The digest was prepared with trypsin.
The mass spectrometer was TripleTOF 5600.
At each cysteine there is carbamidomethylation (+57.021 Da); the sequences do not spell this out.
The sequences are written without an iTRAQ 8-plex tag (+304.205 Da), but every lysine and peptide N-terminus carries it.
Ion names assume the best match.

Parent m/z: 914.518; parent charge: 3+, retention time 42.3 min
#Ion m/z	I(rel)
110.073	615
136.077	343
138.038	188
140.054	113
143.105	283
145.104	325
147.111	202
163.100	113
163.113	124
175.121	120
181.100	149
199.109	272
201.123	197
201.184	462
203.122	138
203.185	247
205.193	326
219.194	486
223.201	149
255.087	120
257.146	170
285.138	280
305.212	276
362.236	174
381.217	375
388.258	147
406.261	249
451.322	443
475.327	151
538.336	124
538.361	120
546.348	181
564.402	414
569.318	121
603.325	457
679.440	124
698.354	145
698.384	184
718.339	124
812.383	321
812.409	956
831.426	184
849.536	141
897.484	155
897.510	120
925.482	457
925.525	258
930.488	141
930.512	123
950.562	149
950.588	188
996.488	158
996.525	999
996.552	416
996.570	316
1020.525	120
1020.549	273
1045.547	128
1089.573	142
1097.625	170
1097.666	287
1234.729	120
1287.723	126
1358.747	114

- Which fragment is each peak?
  110.073 immonium H, 136.077 immonium Y, 305.212 intact tag, 406.261 b1+, 451.322 y1+, 564.402 y2+, 569.318 b2+, 679.440 y3+, 698.354 b3+, 812.409 b4+, 849.536 y5+, 925.482 b5+, 950.588 y6+, 996.525 b6+, 1089.573 b17++, 1097.666 y7+, 1234.729 y8+

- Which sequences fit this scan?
  TYENLAPTVTLHFTGLDLK
Confidence: 99%

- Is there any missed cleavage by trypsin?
  There are none.

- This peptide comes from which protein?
  Peptidase A1 domain-containing protein (Ahy_A08g038528, A0A445BTN3), residues 390 to 408 (not unique: other genes encoding it, 1).

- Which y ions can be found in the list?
  y1, y2, y3, y5, y6, y7 and y8.